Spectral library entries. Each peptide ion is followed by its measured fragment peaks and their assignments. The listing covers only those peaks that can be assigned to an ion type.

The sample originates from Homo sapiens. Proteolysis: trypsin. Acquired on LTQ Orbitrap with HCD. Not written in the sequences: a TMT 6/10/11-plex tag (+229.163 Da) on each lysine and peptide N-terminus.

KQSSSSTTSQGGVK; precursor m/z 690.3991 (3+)
230.170   983 <intact tag>
358.246   178 <b2++>
376.276   1000 <y1>
445.278   178 <b4++>
475.345   151 <y2>
488.796   356 <b5++>
523.305   146 <b6-H2O++>
532.312   432 <b6++>
532.367   228 <y3>
573.834   225 <b7-H2O++>
582.836   380 <b7++>
587.428   137 <b1>
589.388   927 <y4>
624.351   179 <b8-H2O++>
633.359   225 <b8++>
667.871   146 <b9-H2O++>
700.418   230 <y5-NH3>
717.445   172 <y5>
804.478   373 <y6>
905.525   149 <y7>
1063.617   130 <b6>
Conf.: 0.99